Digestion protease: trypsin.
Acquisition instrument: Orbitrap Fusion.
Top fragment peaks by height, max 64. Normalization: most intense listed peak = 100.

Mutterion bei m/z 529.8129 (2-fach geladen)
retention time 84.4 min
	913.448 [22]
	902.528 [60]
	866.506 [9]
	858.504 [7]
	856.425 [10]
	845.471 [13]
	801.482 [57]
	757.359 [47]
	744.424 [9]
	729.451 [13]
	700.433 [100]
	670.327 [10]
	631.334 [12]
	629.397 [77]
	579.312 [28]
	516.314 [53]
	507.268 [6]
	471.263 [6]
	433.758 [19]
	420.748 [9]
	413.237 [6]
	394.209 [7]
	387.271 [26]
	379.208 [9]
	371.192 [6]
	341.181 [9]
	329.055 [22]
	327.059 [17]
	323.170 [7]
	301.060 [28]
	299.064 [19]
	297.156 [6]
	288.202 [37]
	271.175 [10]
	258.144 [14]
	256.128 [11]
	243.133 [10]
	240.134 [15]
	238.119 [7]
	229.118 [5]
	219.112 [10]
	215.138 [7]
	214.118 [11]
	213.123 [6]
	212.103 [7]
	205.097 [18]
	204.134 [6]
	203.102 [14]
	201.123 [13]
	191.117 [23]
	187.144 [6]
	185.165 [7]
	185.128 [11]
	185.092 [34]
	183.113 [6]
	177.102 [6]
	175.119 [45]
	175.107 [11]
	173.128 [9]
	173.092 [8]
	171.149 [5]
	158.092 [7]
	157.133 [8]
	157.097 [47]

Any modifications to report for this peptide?
No modifications to list.

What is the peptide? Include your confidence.
GVTTALEVIR (very high)

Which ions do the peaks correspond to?
b(2) at 157.097, int AL-CO at 157.133, y(1)-NH3 at 158.092, int TA at 173.092, int VT-CO at 173.128, int TT-CO at 175.107, y(1) at 175.119, int VT-H2O at 183.113, int TT-H2O at 185.092, int AL at 185.128, int VT at 201.123, int TT at 203.102, int LE-CO at 215.138, int EV at 229.118, b(3)-H2O at 240.134, int LE at 243.133, b(3) at 258.144, y(2)-NH3 at 271.175, y(2) at 288.202, b(4)-H2O at 341.181, y(3) at 387.271, int ALEV at 413.237, y(4) at 516.314, y(5) at 629.397, y(6) at 700.433, y(7) at 801.482, y(8) at 902.528
Likely interfering peptide: FGVSYQGFR (2+, m/z 530.76): b(2) at 205.097, y(3) at 379.208, y(4) at 507.268, y(5) at 670.327, y(6) at 757.359, y(7) at 856.425, y(8) at 913.448